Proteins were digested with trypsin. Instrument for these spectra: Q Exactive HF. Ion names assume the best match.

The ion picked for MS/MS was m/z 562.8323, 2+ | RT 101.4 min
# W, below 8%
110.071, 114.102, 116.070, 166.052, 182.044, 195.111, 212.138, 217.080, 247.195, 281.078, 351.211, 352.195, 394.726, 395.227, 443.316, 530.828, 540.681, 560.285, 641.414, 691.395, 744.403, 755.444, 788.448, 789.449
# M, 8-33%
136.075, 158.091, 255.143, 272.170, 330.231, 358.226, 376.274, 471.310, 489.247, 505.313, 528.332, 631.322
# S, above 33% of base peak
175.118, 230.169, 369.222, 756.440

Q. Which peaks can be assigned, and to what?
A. 369.22 (y(3)), 756.44 (b(5)), 230.17 (intact tag), 175.12 (y(1)), 358.23 (b(1)), 330.23 (a(1)), 528.33 (b(3)), 471.31 (b(2)), 255.14 (y(2)-17), 158.09 (y(1)-17), 272.17 (y(2)), 351.21 (y(3)-18), 352.20 (y(3)-17), 641.41 (b(4)), 195.11 (internal PP), 443.32 (a(2))

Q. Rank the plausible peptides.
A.
1. (tmt)-QIGIDPPR - 0.99

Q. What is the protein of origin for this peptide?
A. 26S proteasome regulatory subunit 6B (Psmc4, P54775, Mus musculus), residues 193 to 200.

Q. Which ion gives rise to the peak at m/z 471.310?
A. The peak at m/z 471.310 comes from b(2), that is, the first 2 residues (QI), charge 1+.

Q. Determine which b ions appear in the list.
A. b1, b2, b3, b4 and b5.

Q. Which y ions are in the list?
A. y1, y2 and y3.